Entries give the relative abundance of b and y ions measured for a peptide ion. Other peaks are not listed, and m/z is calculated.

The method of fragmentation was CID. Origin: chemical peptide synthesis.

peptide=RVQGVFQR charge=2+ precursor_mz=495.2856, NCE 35
'540.325','100' [b5]
'815.452','81' [b7]
'687.394','71' [b6]
'833.463','62' [y7]
'175.119','52' [y1]
'734.394','43' [y6]
'606.336','29' [y5]
'384.235','19' [b3]
'441.257','14' [b4]
'450.246','14' [y3]
'303.178','10' [y2]
'417.235','10' [y7++]
'256.177','5' [b2]

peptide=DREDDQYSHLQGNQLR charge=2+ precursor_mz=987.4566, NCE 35
'929.943','100' [y15++]
'1343.682','72' [y11]
'631.232','55' [b5]
'516.205','32' [b4]
'1458.708','26' [y12]
'922.354','8' [b7]
'965.528','8' [y8]
'401.178','7' [b3]
'1052.560','7' [y9]
'1215.623','6' [y10]
'587.326','5' [y5]
'715.385','5' [y6]
'828.469','5' [y7]
'843.859','4' [b14++]
'759.290','3' [b6]
'900.401','3' [b15++]
'1146.445','3' [b9]
'1259.529','3' [b10]
'1387.587','3' [b11]
'1573.735','3' [y13]
'1799.794','3' [b15]
'1009.386','2' [b8]
'1702.778','2' [y14]
'630.268','1' [b10++]

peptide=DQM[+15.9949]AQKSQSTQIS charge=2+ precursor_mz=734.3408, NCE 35
'681.820','100' [b12++]
'625.278','24' [b11++]
'663.331','9' [y6]
'1121.489','8' [b10]
'933.409','7' [b8]
'590.224','5' [b5]
'718.319','4' [b6]
'462.165','3' [b4]
'561.248','3' [b10++]
'805.351','3' [b7]
'878.458','3' [y8]
'1020.441','3' [b9]
'1077.553','3' [y10]
'347.193','2' [y3]
'535.272','2' [y5]
'612.798','2' [y11++]
'750.363','2' [y7]
'1006.516','2' [y9]
'391.128','1' [b3]
'1249.548','1' [b11]

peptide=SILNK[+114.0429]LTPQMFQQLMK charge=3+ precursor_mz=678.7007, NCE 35
'575.791','100' [y9++]
'626.315','56' [y10++]
'917.489','51' [y14++]
'884.520','45' [b7]
'860.947','42' [y13++]
'783.472','21' [b6]
'794.423','17' [y6]
'944.495','14' [b15++]
'670.388','13' [b5]
'925.463','13' [y7]
'647.354','12' [y5]
'1150.575','9' [y9]
'803.926','8' [y12++]
'519.296','6' [y4]
'878.974','6' [b14++]
'314.207','5' [b3]
'620.840','5' [b10++]
'201.123','4' [b2]
'278.153','4' [y2]
'428.250','4' [b4]
'442.764','4' [b7++]
'555.319','4' [b9++]
'758.403','4' [b12++]
'391.237','3' [y3]
'397.715','3' [y6++]
'463.235','3' [y7++]
'491.290','2' [b8++]
'527.265','2' [y8++]
'694.374','2' [b11++]
'822.432','2' [b13++]
'1053.522','2' [y8]
'1109.631','2' [b9]
'260.152','1' [y4++]
'392.240','1' [b6++]
'974.031','1' [y15++]

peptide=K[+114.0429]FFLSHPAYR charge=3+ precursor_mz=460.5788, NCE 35
'506.272','100' [y4]
'422.227','99' [y7++]
'495.761','79' [y8++]
'253.640','39' [y4++]
'437.732','29' [b6++]
'569.296','19' [y9++]
'409.219','17' [y3]
'390.214','14' [b2]
'365.685','13' [y6++]
'737.398','13' [b5]
'537.282','8' [b3]
'322.169','7' [y5++]
'643.331','7' [y5]
'874.457','7' [b6]
'730.363','6' [y6]
'338.182','5' [y2]
'650.366','5' [b4]
'486.259','4' [b7++]
'175.119','2' [y1]
'369.203','2' [b5++]
'521.777','2' [b8++]
'603.309','1' [b9++]

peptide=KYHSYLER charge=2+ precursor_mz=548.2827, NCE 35
'804.400','100' [y6]
'667.341','82' [y5]
'402.704','74' [y6++]
'484.235','65' [y7++]
'967.463','57' [y7]
'516.257','35' [b4]
'580.309','22' [y4]
'292.166','19' [b2]
'429.224','17' [b3]
'175.119','14' [y1]
'921.446','14' [b7]
'417.246','12' [y3]
'304.162','6' [y2]
'461.227','5' [b7++]
'258.632','4' [b4++]
'679.320','4' [b5]
'792.404','4' [b6]
'340.164','3' [b5++]
'396.706','2' [b6++]
'290.658','1' [y4++]
'334.174','1' [y5++]

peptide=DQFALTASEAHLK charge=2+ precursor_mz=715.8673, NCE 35
'856.452','100' [y8]
'969.536','55' [y9]
'755.405','49' [y7]
'684.367','43' [y6]
'1040.573','34' [y10]
'594.325','29' [y11++]
'391.161','21' [b3]
'462.198','20' [b4]
'1187.642','19' [y11]
'658.354','18' [y12++]
'244.093','17' [b2]
'575.282','16' [b5]
'676.330','13' [b6]
'597.336','11' [y5]
'468.293','10' [y4]
'397.256','7' [y3]
'1171.538','7' [b11]
'1284.622','7' [b12]
'747.367','4' [b7]
'260.197','3' [y2]
'485.272','3' [y9++]
'834.399','3' [b8]
'1034.479','3' [b10]
'428.730','2' [y8++]
'586.273','2' [b11++]
'520.790','1' [y10++]
'963.442','1' [b9]

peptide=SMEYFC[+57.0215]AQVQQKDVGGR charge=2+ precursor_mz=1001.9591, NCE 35
'1185.633','100' [y11]
'887.469','92' [y8]
'828.402','91' [y14++]
'388.230','86' [y4]
'986.538','84' [y9]
'1345.664','73' [y12]
'1114.596','67' [y10]
'1615.688','64' [b13]
'759.411','62' [y7]
'503.257','56' [y5]
'746.870','49' [y13++]
'892.923','46' [y15++]
'1116.449','42' [b9]
'1492.733','42' [y13]
'631.352','29' [y6]
'673.336','22' [y12++]
'1714.756','17' [b14]
'958.443','15' [y16++]
'889.322','12' [b7]
'511.186','11' [b4]
'1017.380','11' [b8]
'818.285','10' [b6]
'658.254','7' [b5]
'1655.796','7' [y14]
'289.162','6' [y3]
'348.122','6' [b3]
'1500.661','6' [b12]
'593.320','5' [y11++]
'1244.507','5' [b10]
'1828.799','5' [b16]
'1372.566','4' [b11]
'808.348','3' [b13++]
'750.834','2' [b12++]
'1771.778','2' [b15]
'444.238','1' [y8++]
'557.802','1' [y10++]
'857.882','1' [b14++]
'914.903','1' [b16++]

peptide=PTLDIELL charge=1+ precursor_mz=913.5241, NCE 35
'782.429','100' [b7]
'669.345','64' [b6]
'427.219','53' [b4]
'540.303','29' [b5]
'715.424','3' [y6]
'312.192','2' [b3]

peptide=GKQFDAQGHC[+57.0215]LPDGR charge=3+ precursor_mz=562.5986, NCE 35
'727.828','100' [b13++]
'750.836','79' [y13++]
'686.807','76' [y12++]
'232.140','48' [y2]
'555.759','33' [y10++]
'621.788','26' [b11++]
'444.220','25' [y4]
'613.273','22' [y11++]
'717.335','18' [y6]
'576.278','15' [b5]
'557.304','14' [y5]
'186.124','12' [b2]
'456.211','10' [y8++]
'520.241','9' [y9++]
'314.182','7' [b3]
'485.230','7' [b9++]
'427.701','5' [y7++]
'911.415','5' [y8]
'461.251','4' [b4]
'775.373','4' [b7]
'756.338','3' [b14++]
'854.394','3' [y7]
'222.614','2' [y4++]
'347.167','2' [y3]
'647.315','2' [b6]
'832.395','2' [b8]
'969.454','2' [b9]
'279.156','1' [y5++]